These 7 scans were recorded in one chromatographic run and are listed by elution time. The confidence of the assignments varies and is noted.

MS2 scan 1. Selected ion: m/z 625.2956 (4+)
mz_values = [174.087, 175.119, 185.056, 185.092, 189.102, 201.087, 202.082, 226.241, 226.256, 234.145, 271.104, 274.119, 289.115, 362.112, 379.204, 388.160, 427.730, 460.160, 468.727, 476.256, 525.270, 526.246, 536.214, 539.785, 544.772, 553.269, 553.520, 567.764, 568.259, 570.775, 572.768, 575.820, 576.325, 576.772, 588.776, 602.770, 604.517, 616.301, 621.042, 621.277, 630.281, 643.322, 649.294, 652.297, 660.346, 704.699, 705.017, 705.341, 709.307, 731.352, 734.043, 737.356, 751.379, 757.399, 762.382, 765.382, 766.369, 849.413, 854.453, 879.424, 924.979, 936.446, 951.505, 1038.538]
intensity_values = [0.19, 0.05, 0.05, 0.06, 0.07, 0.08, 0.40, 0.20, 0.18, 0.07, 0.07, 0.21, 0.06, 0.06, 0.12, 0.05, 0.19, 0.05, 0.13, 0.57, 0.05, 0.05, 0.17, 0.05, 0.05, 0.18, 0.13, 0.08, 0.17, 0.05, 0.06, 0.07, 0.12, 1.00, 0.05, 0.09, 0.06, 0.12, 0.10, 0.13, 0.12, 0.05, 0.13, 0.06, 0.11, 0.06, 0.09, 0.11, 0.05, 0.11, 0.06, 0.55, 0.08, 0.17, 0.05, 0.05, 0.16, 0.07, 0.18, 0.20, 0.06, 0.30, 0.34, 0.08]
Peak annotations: 175.12 y1; 660.35 y5; 757.40 y6; 379.20 y6 2+; 854.45 y7; 427.73 y7 2+; 951.51 y8; 476.26 y8 2+; 1038.54 y9; 751.38 y14 2+; 924.98 y17 2+; 737.36 y20 3+; 553.27 y20 4+; 766.37 y21 3+; 202.08 b2; 289.12 b3; 643.32 y5-NH3; 185.06 b2-NH3; 271.10 b3-H2O; 649.29 b7-H3PO4; 762.38 b8-H3PO4; 174.09 a2; 621.04 prec-NH3 4+; 185.09 internal SP; 362.11 internal PPS(+79.97); 709.31 internal PPS(+79.97)PLH; 553.52 y20 4+ M+1
Best hit: NSSPPS(+79.97)PLHPAASHSPPPPQPYR
Estimated probability: 85%
Next best: NSS(+79.97)PPSPLHPAASHSPPPPQPYR, probability 15%
Positional isomers that this scan does not fully resolve.

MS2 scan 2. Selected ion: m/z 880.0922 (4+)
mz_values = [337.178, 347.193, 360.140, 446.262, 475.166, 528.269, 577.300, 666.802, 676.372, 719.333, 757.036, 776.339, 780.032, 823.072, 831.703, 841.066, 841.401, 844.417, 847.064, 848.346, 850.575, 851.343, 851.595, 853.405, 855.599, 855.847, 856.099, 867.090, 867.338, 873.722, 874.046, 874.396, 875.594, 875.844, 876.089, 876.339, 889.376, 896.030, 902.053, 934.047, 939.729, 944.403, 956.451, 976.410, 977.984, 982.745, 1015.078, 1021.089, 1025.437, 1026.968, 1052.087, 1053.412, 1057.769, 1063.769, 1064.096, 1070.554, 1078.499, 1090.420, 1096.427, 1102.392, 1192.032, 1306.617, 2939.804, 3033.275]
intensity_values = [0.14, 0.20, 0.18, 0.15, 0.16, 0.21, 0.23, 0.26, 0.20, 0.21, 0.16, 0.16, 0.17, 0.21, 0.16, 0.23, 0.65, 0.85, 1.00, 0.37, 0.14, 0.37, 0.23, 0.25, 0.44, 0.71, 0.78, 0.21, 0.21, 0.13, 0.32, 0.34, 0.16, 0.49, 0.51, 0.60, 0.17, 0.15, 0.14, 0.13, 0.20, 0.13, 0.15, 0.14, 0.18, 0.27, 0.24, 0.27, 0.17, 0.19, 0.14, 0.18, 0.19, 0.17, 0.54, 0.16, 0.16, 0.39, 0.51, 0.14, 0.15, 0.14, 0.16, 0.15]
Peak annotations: 347.19 y3; 446.26 y4; 577.30 y5; 676.37 y6; 956.45 y8; 934.05 y23 3+; 1015.08 y25 3+; 1053.41 y26 3+; 1096.43 y27 3+; 360.14 b3; 475.17 b4; 1070.55 y10-H3PO4; 855.60 prec-H3PO4 4+; 875.59 prec-H2O 4+; 875.84 prec-NH3 4+; 855.85 prec-H3PO4 4+ M+1; 856.10 prec-H3PO4 4+ M+2; 876.09 prec-NH3 4+ M+1; 876.34 prec-NH3 4+ M+2
Best hit: TEEDENDDEDHEHKDDKTS(+79.97)PDS(+79.97)IVMVEAK
Estimated probability: 65%
Next best: TEEDENDDEDHEHKDDKT(+79.97)SPDS(+79.97)IVMVEAK, probability 20%
Positional isomers that this scan does not fully resolve.

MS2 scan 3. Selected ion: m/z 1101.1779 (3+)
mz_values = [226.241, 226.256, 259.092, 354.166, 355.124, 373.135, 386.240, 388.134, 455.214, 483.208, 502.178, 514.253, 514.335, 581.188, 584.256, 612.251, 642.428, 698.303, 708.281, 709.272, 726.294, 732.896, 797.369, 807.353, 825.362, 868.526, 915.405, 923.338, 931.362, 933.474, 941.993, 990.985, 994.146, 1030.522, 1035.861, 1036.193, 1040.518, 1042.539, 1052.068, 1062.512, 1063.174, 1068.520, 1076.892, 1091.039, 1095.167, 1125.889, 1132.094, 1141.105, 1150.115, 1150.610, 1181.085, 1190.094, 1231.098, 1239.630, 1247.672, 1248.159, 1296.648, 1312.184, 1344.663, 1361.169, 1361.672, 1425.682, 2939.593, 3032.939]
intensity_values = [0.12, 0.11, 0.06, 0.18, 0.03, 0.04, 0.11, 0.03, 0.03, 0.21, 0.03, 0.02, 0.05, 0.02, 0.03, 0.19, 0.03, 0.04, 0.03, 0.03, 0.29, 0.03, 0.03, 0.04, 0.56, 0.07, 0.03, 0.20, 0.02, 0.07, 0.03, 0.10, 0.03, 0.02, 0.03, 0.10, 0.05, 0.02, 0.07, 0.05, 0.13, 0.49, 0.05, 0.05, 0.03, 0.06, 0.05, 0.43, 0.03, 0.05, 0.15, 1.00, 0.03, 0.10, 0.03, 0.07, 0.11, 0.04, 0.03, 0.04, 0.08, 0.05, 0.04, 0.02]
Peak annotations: 386.24 y4; 514.34 y5; 642.43 y6; 868.53 y8; 732.90 y13 2+; 933.47 y18 2+; 990.99 y19 2+; 1040.52 y20 2+; 1091.04 y21 2+; 1190.09 y23 2+; 1239.63 y24 2+; 1296.65 y25 2+; 1361.17 y26 2+; 1425.68 y27 2+; 581.19 b4; 923.34 b7; 941.99 y19-H3PO4 2+; 1141.11 y23-H3PO4 2+; 1181.09 y23-H2O 2+; 1247.67 y25-H3PO4 2+; 1312.18 y26-H3PO4 2+; 354.17 b3-H3PO4; 483.21 b4-H3PO4; 612.25 b5-H3PO4; 726.29 b6-H3PO4; 825.36 b7-H3PO4; 1068.52 prec-H3PO4 3+; 1095.17 prec-H2O 3+; 259.09 internal EE; 355.12 internal EEN-H2O; 373.14 internal EEN; 388.13 internal EEE; 502.18 internal EEEN; 514.25 internal PTTVD; 1361.67 y26 2+ M+1
Best hit: (+42.01)-S(+79.97)IEEENVPTTVDSGAADTTVKS(+79.97)PEKKPAAK
Estimated probability: 75%
Next best: (+42.01)-S(+79.97)IEEENVPTTVDSGAADT(+79.97)TVKSPEKKPAAK, probability 5%; (+42.01)-S(+79.97)IEEENVPTTVDSGAADTT(+79.97)VKSPEKKPAAK, probability 5%
Positional isomers that this scan does not fully resolve.

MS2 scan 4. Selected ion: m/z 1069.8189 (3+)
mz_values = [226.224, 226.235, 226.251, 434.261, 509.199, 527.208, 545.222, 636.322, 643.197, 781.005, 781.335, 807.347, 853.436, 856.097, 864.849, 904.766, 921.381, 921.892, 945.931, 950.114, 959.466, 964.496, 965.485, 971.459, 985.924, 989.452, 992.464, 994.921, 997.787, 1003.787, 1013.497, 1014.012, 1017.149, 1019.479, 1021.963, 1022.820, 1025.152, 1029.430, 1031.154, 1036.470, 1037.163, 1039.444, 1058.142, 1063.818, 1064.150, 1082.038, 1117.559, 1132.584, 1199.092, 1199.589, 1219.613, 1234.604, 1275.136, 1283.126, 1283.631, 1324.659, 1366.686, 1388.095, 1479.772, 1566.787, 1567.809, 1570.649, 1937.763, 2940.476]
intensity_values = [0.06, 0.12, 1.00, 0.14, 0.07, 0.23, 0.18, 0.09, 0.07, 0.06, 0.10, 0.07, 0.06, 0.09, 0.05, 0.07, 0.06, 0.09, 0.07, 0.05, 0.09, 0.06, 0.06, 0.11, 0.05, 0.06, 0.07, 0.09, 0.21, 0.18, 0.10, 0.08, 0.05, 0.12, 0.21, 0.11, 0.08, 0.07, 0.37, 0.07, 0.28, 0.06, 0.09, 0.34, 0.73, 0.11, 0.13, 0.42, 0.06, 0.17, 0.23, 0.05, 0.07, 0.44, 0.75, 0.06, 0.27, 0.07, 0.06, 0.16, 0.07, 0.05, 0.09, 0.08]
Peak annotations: 434.26 y4; 636.32 y6; 964.50 y10; 1132.58 y12; 1219.61 y13; 1366.69 y14; 1479.77 y15; 1566.79 y16; 1013.50 y20 2+; 1082.04 y21 2+; 1117.56 y22 2+; 1199.09 y23 2+; 1234.60 y24 2+; 1283.13 y25 2+; 997.79 y29 3+; 643.20 b6; 864.85 b16 2+; 921.38 b17 2+; 994.92 b18 2+; 1324.66 y26-H3PO4 2+; 545.22 b6-H3PO4; 945.93 b18-H3PO4 2+; 985.92 b18-H2O 2+; 989.45 b19-H3PO4 2+; 1029.43 b19-H2O 2+; 1037.16 prec-H3PO4 3+; 1063.82 prec-H2O 3+; 1064.15 prec-NH3 3+; 1283.63 y25 2+ M+1
Best hit: TDGSTT(+79.97)PAYAHGQHHSIFSPATGAVSDSSLK
Estimated probability: 35%
Next best: TDGS(+79.97)TTPAYAHGQHHSIFSPATGAVSDSSLK, probability 30%; T(+79.97)DGSTTPAYAHGQHHSIFSPATGAVSDSSLK, probability 20%; TDGST(+79.97)TPAYAHGQHHSIFSPATGAVSDSSLK, probability 10%
Positional isomers that this scan does not fully resolve.

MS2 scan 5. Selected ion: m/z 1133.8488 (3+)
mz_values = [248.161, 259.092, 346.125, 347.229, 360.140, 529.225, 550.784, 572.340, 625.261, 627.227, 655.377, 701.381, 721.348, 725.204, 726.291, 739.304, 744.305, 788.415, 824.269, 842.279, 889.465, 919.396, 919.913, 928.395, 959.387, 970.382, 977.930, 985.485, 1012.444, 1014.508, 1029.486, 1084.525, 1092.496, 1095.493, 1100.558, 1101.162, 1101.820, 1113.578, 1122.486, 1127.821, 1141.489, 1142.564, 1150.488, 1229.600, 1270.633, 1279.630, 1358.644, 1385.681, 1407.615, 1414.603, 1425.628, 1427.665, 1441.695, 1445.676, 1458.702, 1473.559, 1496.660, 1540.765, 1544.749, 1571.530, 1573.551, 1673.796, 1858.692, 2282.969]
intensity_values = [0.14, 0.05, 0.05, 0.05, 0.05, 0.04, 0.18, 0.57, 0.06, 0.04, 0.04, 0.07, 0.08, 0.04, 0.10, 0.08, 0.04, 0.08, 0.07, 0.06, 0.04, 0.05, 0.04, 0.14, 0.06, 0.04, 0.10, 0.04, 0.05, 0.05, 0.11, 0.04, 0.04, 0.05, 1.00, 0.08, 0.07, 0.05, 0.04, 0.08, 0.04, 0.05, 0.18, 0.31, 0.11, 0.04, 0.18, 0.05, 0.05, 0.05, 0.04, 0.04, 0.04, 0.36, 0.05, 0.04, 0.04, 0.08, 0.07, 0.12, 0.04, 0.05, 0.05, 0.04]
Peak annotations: 248.16 y2; 347.23 y3; 572.34 y5; 701.38 y6; 788.42 y7; 889.47 y8; 1100.56 y10; 550.78 y10 2+; 1229.60 y11; 1358.64 y12; 1445.68 y13; 1544.75 y14; 1673.80 y15; 1279.63 y24 2+; 842.28 b7; 970.38 b8; 1425.63 b13; 1496.66 b14; 928.40 b17 2+; 977.93 b18 2+; 1150.49 b21 2+; 1414.60 b26 2+; 985.49 y9-H2O; 1427.67 y13-H2O; 1270.63 y24-H2O 2+; 725.20 b6-H2O; 744.31 b7-H3PO4; 824.27 b7-H2O; 1407.62 b13-H2O; 919.40 b17-H2O 2+; 1012.44 b19-H2O 2+; 1141.49 b21-H2O 2+; 259.09 internal EE; 346.13 internal SEE; 360.14 internal TEE; 529.23 internal PNTSE
Best hit: ESS(+79.97)TEEVKPSASIATEEVSEEPNTSEPQVTK
Estimated probability: 40%
Next best: ES(+79.97)STEEVKPSASIATEEVSEEPNTSEPQVTK, probability 30%; ESST(+79.97)EEVKPSASIATEEVSEEPNTSEPQVTK, probability 25%
Positional isomers that this scan does not fully resolve.

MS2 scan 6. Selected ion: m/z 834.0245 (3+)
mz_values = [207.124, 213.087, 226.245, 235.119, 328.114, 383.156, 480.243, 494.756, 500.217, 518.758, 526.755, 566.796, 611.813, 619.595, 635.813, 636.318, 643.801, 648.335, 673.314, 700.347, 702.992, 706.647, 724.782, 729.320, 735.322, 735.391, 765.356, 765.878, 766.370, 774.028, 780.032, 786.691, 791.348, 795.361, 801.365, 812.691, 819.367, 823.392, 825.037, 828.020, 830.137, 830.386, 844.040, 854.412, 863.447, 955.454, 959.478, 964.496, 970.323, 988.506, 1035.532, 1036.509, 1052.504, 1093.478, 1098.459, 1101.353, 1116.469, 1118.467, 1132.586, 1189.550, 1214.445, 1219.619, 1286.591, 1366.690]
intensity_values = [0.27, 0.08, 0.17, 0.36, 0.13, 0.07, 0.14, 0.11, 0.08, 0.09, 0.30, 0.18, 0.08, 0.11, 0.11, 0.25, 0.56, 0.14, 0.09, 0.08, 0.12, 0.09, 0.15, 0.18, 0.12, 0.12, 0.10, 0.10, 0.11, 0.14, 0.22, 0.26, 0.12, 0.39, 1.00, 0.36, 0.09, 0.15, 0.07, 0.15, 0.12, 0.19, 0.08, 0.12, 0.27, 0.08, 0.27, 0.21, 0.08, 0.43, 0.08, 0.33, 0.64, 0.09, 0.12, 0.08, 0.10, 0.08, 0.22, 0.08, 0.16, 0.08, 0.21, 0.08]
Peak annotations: 854.41 y8; 955.45 y9; 1052.50 y10; 526.76 y10 2+; 1189.55 y11; 1286.59 y12; 643.80 y12 2+; 700.35 y13 2+; 765.88 y14 2+; 823.39 y15 2+; 213.09 b2; 970.32 b8; 1101.35 b9; 1214.45 b10; 724.78 b12 2+; 988.51 y10-CH4SO; 494.76 y10-CH4SO 2+; 611.81 y12-CH4SO 2+; 383.16 b4-H3PO4; 1116.47 b10-H3PO4; 801.37 prec-H3PO4 3+; 812.69 prec-CH4SO 3+; 828.02 prec-H2O 3+
Best hit: (-17.03)-QTTS(+79.97)MDKDMIPHPTSGSTLSM(+15.99)R
Estimated probability: 60%
Next best: (-17.03)-QTT(+79.97)SMDKDMIPHPTSGSTLSM(+15.99)R, probability 25%
Positional isomers that this scan does not fully resolve.

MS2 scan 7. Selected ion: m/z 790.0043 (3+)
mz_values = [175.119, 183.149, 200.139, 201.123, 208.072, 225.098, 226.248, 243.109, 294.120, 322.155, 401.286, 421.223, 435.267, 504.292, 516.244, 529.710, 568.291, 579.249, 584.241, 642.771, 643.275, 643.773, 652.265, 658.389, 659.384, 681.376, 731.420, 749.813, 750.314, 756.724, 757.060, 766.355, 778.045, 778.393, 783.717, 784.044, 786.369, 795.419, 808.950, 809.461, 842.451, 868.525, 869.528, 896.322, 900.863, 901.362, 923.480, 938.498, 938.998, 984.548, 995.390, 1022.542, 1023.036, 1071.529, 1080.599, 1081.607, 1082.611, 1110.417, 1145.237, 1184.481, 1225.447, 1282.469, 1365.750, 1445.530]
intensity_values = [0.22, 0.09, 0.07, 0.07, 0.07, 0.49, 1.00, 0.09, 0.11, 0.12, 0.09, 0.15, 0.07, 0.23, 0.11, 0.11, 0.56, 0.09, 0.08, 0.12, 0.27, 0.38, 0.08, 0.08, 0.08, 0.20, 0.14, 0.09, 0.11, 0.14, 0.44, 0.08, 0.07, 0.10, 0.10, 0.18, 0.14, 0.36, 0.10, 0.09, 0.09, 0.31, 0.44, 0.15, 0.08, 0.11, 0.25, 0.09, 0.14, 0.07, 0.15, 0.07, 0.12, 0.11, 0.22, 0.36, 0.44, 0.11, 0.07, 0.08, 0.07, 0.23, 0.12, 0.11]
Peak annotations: 175.12 y1; 322.16 y2; 421.22 y3; 568.29 y4; 681.38 y5; 795.42 y6; 923.48 y7; 896.32 b7; 995.39 b8; 1110.42 b9; 1225.45 b10; 1282.47 b11; 1445.53 b12; 900.86 b15 2+; 504.29 y4-CH4SO; 731.42 y6-CH4SO; 778.39 y6-NH3; 1022.54 y8-CH4SO; 1184.48 b11-H3PO4; 901.36 b15 2+ M+1
Best hit: (+42.01)-MES(+79.97)PKSNVDDGYQNIFVM(+15.99)R
Estimated probability: 85%
Next best: (+42.01)-MESPKS(+79.97)NVDDGYQNIFVM(+15.99)R, probability 15%
Positional isomers that this scan does not fully resolve.

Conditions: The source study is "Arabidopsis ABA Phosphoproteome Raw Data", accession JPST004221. The origin of the sample is Arabidopsis thaliana. Recorded for this sample: strain: Col-0; genotype: wild type; material: root; treatment: abscisic acid (ABA); dose: 50 µM; time: 0 min; extract: phosphopeptide enrichment (HAMMOC). The protein sample was treated with trypsin for digestion. Setup: Q Exactive, HCD.